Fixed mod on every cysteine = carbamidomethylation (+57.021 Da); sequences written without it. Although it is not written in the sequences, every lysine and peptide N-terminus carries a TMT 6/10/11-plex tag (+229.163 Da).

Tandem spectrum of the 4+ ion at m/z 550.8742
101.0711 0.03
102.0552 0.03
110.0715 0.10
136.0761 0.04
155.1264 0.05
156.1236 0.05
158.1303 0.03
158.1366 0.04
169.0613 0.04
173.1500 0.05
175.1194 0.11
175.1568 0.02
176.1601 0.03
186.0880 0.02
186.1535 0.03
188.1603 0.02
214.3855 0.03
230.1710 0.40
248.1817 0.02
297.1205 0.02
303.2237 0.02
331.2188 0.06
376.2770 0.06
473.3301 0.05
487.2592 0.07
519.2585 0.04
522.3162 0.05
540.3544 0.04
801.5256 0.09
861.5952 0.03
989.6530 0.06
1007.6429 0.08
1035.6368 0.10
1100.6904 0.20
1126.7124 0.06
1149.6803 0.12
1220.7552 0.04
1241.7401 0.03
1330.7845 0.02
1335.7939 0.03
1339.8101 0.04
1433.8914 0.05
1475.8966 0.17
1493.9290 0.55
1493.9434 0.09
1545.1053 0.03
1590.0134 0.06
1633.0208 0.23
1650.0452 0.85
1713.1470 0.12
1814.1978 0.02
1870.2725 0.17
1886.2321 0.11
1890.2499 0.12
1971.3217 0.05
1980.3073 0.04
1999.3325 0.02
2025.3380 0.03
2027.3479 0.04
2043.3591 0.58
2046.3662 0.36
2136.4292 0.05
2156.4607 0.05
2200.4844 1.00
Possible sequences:
#1 TPVEKKKPK 90%
Modified residues: only the fixed ones
Calculated monoisotopic mass: 2199.4693 Da
Precursor mass error: -0.7 ppm
Taxon: Homo sapiens
Neutral mass: 2199.468 Da
What each peak is: 2200.48 [precursor], 230.17 [intact tag], 1870.27 [y8], 376.28 [y1], 331.22 [b1], 473.33 [y2], 102.06 [imm(E)], 1545.11 [y5], 303.22 [a1]

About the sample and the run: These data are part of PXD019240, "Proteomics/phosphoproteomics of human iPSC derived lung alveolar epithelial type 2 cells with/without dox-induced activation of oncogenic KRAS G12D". The sample is from Homo sapiens. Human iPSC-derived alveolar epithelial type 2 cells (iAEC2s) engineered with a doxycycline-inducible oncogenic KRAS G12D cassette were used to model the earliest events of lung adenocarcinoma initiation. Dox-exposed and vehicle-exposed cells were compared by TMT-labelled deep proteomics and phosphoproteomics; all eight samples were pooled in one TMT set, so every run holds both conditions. Sample details: strain: iPSC line with NKX2-1 GFP and SFTPC tdTomato reporters; material: iPSC-derived alveolar epithelial type 2 cells; genotype: doxycycline-inducible KRAS G12D in AAVS1; extract: whole proteome; tmt mix: doxycycline vs vehicle. Cleaved with trypsin. Instrument = Q Exactive HF-X. Charge deconvolution was applied to those fragments whose charge was readable.